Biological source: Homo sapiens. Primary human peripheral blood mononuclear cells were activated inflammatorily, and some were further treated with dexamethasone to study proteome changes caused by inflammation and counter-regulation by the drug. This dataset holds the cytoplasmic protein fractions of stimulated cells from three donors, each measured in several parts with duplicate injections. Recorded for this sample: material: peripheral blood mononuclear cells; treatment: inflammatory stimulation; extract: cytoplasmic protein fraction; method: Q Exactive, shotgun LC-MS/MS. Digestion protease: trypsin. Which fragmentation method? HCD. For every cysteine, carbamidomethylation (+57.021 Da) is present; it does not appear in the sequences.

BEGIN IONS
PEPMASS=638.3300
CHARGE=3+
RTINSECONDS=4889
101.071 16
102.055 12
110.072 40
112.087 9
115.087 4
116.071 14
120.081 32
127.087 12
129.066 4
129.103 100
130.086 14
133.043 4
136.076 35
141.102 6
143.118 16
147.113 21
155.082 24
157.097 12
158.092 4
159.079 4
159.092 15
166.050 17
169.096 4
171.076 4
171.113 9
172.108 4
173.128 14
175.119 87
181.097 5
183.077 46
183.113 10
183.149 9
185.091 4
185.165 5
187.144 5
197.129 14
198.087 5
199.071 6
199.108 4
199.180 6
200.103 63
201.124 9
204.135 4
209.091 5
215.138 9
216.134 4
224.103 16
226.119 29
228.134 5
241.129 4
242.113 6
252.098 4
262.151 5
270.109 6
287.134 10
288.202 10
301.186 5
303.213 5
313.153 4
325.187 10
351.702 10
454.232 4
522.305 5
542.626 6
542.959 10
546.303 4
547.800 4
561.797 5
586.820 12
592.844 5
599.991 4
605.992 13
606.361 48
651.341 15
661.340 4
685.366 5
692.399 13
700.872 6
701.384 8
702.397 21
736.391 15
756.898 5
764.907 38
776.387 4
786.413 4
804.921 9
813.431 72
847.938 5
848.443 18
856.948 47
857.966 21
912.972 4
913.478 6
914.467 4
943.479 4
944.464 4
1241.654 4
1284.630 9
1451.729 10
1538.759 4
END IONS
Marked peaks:
- y1 +R, 175.119
- y2 +K, 303.213
- y4 +EN, 546.303
- y5 +R, 702.397
- y5++, 351.702
- y8++ +ILD, 522.305
- y9++ +E, 586.820
- y10++ +E, 651.341
- y11++ +V, 700.872
- y12++ +A, 736.391
- y13++ +G, 764.907
- y14++ +P, 813.431
- y14+++, 542.626
- y15++ +S, 856.948
- b2 +AQ, 200.103
- b3 +S, 287.134
- y1-NH3, 158.092
- y5-NH3, 685.366
- y7-NH3, 913.478
- y14-NH3++, 804.921
- y15-H2O++, 847.938
- y15-NH3++, 848.443
- b2-NH3, 183.077
- b3-NH3, 270.109
- a2, 172.108
- internal-SPG-H2O, 224.103
- internal-PGA, 226.119
- internal-GAV, 228.134
- internal-SPG, 242.113
- internal-PGAV, 325.187
- internal-PGAVE, 454.232
- immonium Q, 101.071
- immonium E, 102.055
- immonium R-NH3, 112.087
- y14+++ isotope, 542.959
Candidate: AQSPGAVEEILDRENKR picked at isotope +1, probability 0.90
Mods: none
Elemental formula: C79H134N26O29
Matched intensity: 47%
Backbone bonds with an ion: 12 of 16
Observed mass: 1911.968 Da (M+1 peak)
Stretches of unproven order: A1-Q2, I10-D12, E14-N15